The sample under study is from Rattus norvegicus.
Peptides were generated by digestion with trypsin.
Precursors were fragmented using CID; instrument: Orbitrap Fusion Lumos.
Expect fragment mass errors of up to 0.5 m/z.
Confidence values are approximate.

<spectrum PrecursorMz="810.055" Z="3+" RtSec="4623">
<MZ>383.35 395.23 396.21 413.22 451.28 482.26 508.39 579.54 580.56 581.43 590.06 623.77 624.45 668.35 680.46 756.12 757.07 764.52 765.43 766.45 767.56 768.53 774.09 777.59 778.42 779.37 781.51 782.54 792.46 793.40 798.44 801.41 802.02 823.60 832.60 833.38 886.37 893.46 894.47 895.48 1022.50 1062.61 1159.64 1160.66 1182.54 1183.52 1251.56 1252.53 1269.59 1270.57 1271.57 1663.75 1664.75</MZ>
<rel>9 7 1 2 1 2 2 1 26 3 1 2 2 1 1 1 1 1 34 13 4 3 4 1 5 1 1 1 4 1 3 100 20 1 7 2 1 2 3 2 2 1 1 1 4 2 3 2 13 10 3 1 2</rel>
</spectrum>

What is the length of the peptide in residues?
A total of 16 residues.

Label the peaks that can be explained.
  383.35 y4++
  508.39 y2
  580.56 y8++
  765.43 y4
  766.45 y4 13C
  778.42 b4
  779.37 b4 13C
  832.60 b12++
  893.46 b5
  894.47 y5
  895.48 y5 13C
  1022.50 b6
  1159.64 y8
  1160.66 y8 13C
  1182.54 b7
  1183.52 b7 13C
  1251.56 b8-H2O
  1252.53 b8-H2O 13C
  1269.59 b8
  1270.57 b8 13C
  1663.75 b12

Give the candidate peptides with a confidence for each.
(tmtpro)-C(cam)VDVDEC(cam)SPPAEPC(cam)GK(tmtpro) [near certain]

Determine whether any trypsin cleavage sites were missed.
Count: 0.

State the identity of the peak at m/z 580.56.
It is y8++ at m/z 580.56: the last 8 residues (PPAEPCGK), charge 2+.

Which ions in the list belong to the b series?
b4, b5, b6, b7, b8 and b12.

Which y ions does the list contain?
y2, y4, y5 and y8.